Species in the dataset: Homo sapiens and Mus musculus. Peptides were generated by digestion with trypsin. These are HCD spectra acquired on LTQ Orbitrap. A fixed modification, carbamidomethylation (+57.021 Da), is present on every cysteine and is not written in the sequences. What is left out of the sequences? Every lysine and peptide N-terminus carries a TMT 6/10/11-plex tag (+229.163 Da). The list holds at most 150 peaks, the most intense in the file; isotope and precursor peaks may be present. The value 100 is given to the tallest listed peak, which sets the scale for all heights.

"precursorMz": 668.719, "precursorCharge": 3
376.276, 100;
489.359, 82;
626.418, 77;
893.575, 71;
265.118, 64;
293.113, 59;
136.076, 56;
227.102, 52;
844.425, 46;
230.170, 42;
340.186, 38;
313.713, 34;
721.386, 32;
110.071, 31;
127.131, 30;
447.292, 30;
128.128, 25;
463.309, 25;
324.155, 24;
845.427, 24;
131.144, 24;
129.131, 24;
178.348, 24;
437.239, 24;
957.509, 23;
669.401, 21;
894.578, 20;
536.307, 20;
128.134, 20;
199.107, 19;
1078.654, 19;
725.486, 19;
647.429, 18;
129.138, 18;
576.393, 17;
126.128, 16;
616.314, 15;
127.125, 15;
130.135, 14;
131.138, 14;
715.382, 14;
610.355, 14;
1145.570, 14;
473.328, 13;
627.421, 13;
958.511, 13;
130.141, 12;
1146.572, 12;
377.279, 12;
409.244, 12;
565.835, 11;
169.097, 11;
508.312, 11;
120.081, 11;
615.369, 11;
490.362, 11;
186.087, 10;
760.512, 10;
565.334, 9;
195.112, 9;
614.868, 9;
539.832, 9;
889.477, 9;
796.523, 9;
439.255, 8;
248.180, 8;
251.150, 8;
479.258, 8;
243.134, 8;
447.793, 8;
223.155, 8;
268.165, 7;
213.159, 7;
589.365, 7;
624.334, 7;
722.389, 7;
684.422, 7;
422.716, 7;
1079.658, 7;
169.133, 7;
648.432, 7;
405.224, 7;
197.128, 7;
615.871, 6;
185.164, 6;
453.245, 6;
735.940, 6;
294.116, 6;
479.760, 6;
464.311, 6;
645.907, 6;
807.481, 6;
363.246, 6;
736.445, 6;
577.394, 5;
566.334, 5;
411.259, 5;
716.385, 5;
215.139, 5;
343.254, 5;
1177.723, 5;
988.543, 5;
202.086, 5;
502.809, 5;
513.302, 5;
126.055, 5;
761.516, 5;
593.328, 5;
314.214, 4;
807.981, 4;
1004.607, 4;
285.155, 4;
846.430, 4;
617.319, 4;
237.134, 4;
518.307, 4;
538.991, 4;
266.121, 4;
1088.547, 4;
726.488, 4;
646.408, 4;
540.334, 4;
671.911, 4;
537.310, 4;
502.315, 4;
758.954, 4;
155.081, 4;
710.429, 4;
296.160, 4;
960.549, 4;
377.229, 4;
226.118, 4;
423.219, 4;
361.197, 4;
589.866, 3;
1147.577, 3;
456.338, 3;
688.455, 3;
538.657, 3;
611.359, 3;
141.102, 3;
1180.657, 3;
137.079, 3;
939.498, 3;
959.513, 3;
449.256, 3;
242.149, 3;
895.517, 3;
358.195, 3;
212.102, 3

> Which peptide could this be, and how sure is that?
{"EAGEVELMGVLALSK": "99%"}

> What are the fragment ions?
| m/z | ion |
|---|---|
| 376.276 | y1 |
| 844.425 | b6 |
| 230.170 | whole tag |
| 127.131 | reporter |
| 128.128 | reporter |
| 463.309 | y2 |
| 845.427 | b6 isotope |
| 131.144 | reporter |
| 129.131 | reporter |
| 957.509 | b7 |
| 128.134 | reporter |
| 647.429 | y4 |
| 129.138 | reporter |
| 576.393 | y3 |
| 126.128 | reporter |
| 616.314 | b4 |
| 127.125 | reporter |
| 130.135 | reporter |
| 131.138 | reporter |
| 715.382 | b5 |
| 1145.570 | b9 |
| 958.511 | b7 isotope |
| 130.141 | reporter |
| 1146.572 | b9 isotope |
| 377.279 | y1 isotope |
| 760.512 | y5 |
| 223.155 | y2-H2O²⁺ |
| 648.432 | y4 isotope |
| 464.311 | y2 isotope |
| 577.394 | y3 isotope |
| 716.385 | b5 isotope |
| 761.516 | y5 isotope |
| 846.430 | b6 2nd isotope |
| 617.319 | b4 isotope |
| 1088.547 | b8 |
| 1147.577 | b9 2nd isotope |
| 939.498 | b7-H2O |
| 959.513 | b7 2nd isotope |